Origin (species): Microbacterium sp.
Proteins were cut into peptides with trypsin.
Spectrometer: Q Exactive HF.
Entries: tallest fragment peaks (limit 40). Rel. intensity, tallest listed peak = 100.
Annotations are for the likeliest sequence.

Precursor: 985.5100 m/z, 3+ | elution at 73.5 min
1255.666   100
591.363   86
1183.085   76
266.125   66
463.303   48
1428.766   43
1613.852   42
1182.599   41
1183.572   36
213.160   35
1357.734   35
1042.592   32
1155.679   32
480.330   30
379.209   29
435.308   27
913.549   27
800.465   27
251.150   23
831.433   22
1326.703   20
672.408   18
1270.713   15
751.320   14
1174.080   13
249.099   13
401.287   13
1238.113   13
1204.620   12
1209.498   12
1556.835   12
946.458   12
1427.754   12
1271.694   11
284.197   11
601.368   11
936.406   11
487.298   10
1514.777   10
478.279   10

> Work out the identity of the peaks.
401.287 -> y3 +ILR; 601.368 -> y5 +AE; 672.408 -> y6 +A; 800.465 -> y7 +Q; 913.549 -> y8 +I; 1042.592 -> y9 +E; 1155.679 -> y10 +I; 1270.713 -> y11 +D; 1357.734 -> y12 +S; 1428.766 -> y13 +A; 1556.835 -> y14 +Q; 1613.852 -> y15 +G; 1182.599 -> y23++; 213.160 -> b2 +VL; 463.303 -> b4 +IH; 591.363 -> b5 +Q; 1204.620 -> b12; 1174.080 -> y23-NH3++; 1238.113 -> y24-NH3++; 435.308 -> a4; 251.150 -> int(IH); 266.125 -> int(HQ); 379.209 -> int(IHQ)

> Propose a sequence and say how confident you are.
VLIHQPAMGEAGHGQASDIEIQAAEILR (0.99)

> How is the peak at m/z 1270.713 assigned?
That peak, m/z 1270.713, is y11: the last 11 residues (DIEIQAAEILR), charge 1+.